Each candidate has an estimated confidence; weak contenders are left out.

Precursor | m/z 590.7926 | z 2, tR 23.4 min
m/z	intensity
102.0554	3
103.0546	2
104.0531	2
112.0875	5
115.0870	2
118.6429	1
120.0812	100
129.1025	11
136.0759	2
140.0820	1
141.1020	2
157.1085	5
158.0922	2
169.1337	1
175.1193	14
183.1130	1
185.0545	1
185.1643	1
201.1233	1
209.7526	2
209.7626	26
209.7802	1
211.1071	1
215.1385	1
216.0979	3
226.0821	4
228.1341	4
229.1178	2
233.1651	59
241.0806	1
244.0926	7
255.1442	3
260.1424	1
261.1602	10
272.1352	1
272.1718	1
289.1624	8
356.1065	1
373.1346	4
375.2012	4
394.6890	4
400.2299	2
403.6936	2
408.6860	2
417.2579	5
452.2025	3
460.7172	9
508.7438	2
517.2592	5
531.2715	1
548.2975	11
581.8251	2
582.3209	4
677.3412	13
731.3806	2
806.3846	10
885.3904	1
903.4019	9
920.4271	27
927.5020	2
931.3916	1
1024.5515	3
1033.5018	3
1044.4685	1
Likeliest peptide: FLNEEMKNR
Reliability: 99%
Mass error: +0.0 ppm
Share of listed intensity explained: 80%
Bond coverage: 8 of 8
Residues the ladder does not order: none
Labelled peaks:
102.0554	3	imm. E
103.0546	2	n/a
104.0531	2	imm. M
112.0875	5	imm. R-NH3
115.0870	2	n/a
118.6429	1	n/a
120.0812	100	imm. F
129.1025	11	n/a
136.0759	2	n/a
140.0820	1	n/a
141.1020	2	n/a
157.1085	5	y(1)-H2O
158.0922	2	y(1)-NH3
169.1337	1	n/a
175.1193	14	y(1)
183.1130	1	n/a
185.0545	1	n/a
185.1643	1	n/a
201.1233	1	n/a
209.7526	2	n/a
209.7626	26	n/a
209.7802	1	n/a
211.1071	1	n/a
215.1385	1	n/a
216.0979	3	internal NE-CO
226.0821	4	internal NE-H2O
228.1341	4	internal LN
229.1178	2	n/a
233.1651	59	a(2)
241.0806	1	n/a
244.0926	7	internal NE
255.1442	3	n/a
260.1424	1	internal MK
261.1602	10	b(2)
272.1352	1	y(2)-NH3
272.1718	1	n/a
289.1624	8	y(2)
356.1065	1	n/a
373.1346	4	internal NEE
375.2012	4	b(3)
394.6890	4	y(6)-H2O²⁺
400.2299	2	y(3)-NH3
403.6936	2	y(6)²⁺
408.6860	2	n/a
417.2579	5	y(3)
452.2025	3	y(7)-NH3²⁺
460.7172	9	y(7)²⁺
508.7438	2	y(8)-NH3²⁺
517.2592	5	y(8)²⁺
531.2715	1	y(4)-NH3
548.2975	11	y(4)
581.8251	2	n/a
582.3209	4	n/a
677.3412	13	y(5)
731.3806	2	n/a
806.3846	10	y(6)
885.3904	1	n/a
903.4019	9	y(7)-NH3
920.4271	27	y(7)
927.5020	2	n/a
931.3916	1	n/a
1024.5515	3	n/a
1033.5018	3	y(8)
1044.4685	1	n/a

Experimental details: Species sampled: Macrostomum lignano. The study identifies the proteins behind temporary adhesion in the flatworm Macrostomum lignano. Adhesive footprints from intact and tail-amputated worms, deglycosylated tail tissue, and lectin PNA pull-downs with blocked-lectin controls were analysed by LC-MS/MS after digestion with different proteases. Recorded for this sample: strain: DV1. Protease for the digest: trypsin. Spectra were recorded on Q Exactive using HCD fragmentation.